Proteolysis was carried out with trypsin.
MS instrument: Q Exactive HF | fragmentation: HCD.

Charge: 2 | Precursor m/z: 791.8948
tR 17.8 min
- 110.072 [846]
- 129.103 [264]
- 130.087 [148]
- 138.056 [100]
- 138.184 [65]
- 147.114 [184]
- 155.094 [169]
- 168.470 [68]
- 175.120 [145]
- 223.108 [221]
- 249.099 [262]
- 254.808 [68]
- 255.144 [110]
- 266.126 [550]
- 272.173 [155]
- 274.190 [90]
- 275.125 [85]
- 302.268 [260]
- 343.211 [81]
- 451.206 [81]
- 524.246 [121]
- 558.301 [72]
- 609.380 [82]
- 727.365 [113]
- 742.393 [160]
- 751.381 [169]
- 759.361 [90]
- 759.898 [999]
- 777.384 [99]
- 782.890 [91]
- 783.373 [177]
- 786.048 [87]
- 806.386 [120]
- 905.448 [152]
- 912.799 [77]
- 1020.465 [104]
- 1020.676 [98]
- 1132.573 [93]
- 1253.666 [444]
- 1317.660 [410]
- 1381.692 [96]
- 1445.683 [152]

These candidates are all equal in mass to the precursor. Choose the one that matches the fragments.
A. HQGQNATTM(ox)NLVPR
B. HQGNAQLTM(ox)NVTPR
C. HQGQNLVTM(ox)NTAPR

Choose C, HQGQNLVTM(ox)NTAPR. Matched ions (b and y): 6 for A, 4 for B and 10 for C.

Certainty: 0.99
Assigned peaks: 175.120 [y1], 272.173 [y2], 343.211 [y3], 558.301 [y5], 806.386 [y7], 905.448 [y8], 1132.573 [y10], 1317.660 [y12], 266.126 [b2], 451.206 [b4], 255.144 [y2-17], 1253.666 [y12-64], 249.099 [b2-17], 759.898 [precursor-64^2], 782.890 [precursor-18^2], 783.373 [precursor-17^2], 110.072 [imm H]